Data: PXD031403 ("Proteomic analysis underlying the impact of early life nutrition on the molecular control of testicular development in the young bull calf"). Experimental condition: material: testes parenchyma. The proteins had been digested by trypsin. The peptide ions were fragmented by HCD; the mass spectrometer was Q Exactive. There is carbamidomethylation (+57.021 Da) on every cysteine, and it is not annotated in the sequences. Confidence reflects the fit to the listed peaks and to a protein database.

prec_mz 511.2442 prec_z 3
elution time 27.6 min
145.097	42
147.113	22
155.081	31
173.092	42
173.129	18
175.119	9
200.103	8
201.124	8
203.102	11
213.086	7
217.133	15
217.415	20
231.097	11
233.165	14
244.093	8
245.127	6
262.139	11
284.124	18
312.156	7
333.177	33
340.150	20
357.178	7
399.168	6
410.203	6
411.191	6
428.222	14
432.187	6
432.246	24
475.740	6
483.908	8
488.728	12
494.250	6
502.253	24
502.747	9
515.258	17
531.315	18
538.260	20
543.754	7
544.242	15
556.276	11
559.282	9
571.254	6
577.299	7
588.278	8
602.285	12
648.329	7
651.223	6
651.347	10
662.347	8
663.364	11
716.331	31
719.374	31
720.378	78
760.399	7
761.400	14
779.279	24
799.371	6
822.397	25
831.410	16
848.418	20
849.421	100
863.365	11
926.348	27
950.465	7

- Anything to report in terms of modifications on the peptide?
  Yes, record oxidation on M7.

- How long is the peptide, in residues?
  Residue count: 14.

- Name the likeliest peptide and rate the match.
  QDLAQLM[+15.9949]NSSGSHK - 0.99

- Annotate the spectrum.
  * 147.113 = y1
* 244.093 = b2
* 340.150 = b3-NH3
* 357.178 = b3
* 410.203 = b4-H2O
* 411.191 = b4-NH3
* 428.222 = b4
* 432.187 = y8(2+)
* 488.728 = y9(2+)
* 515.258 = y5
* 538.260 = b5-H2O
* 543.754 = y10-H2O(2+)
* 544.242 = y10-NH3(2+)
* 556.276 = b5
* 588.278 = y11(2+)
* 602.285 = y6
* 651.347 = b6-H2O
* 716.331 = y7
* 799.371 = b7-NH3
* 863.365 = y8
Likely also present: ATEGMVVADK/2 at m/z 510.76, with b2 173.092, y2 262.139, y3 333.177, y4 432.246, y5 531.315, y7 719.374, y8 848.418